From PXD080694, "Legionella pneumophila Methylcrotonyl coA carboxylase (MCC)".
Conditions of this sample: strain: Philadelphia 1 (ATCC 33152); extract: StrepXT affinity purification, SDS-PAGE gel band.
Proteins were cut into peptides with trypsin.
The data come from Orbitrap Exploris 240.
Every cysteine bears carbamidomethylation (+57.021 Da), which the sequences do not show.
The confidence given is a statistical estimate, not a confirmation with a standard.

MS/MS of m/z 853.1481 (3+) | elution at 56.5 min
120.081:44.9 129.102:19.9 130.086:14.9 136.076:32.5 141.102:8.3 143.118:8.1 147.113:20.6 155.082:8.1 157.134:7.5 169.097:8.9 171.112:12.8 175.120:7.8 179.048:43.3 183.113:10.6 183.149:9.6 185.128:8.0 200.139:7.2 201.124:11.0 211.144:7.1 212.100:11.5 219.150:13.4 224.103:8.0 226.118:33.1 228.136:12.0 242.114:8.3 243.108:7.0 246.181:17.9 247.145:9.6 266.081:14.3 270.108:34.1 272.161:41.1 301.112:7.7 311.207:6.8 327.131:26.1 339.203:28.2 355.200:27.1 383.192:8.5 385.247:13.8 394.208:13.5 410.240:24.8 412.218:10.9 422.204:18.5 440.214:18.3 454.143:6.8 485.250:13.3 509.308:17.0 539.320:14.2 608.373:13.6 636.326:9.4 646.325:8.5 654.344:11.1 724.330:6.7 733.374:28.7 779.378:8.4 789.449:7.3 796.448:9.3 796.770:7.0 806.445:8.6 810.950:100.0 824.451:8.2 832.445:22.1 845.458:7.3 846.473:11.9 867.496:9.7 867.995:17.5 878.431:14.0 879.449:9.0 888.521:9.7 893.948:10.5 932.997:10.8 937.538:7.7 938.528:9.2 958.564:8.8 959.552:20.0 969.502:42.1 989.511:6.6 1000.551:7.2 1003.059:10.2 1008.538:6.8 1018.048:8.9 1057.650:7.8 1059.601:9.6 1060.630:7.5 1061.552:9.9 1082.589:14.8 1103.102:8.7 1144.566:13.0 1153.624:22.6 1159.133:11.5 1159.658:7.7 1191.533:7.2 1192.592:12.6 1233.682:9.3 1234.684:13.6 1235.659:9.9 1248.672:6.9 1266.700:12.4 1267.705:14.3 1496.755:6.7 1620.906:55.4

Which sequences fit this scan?
IGPGDITVAIPGSIIAIHVSVGDEVK [secure, 99%]

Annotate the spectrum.
810.95 [y16^2], 1620.91 [y16], 969.50 [y9], 272.16 [int(TVA)], 270.11 [int(PGD)], 733.37 [y7], 339.20 [int(AIPG)], 355.20 [int(IPGS)], 327.13 [int(GPGD)], 1153.62 [y11], 832.45 [y8], 147.11 [y1], 129.10 [y1-H2O], 422.20 [b5-H2O], 440.21 [b5], 246.18 [y2], 868.00 [y17^2 isotope], 130.09 [y1-NH3], 1082.59 [y10], 1267.71 [y12 isotope], 539.32 [int(PGSIIA)], 385.25 [int(ITVA)], 485.25 [y9^2], 171.11 [b2], 1266.70 [y12], 654.34 [b7], 412.22 [a5], 1003.06 [y20^2], 867.50 [y17^2], 1059.60 [y21^2], 636.33 [b7-H2O], 796.45 [y24^3], 806.45 [b9-H2O], 383.19 [int(PGDI)], 242.11 [int(PGS)], 824.45 [b9], 143.12 [a2], 224.10 [int(PGS-H2O)], 937.54 [b10], 1248.67 [y12-H2O]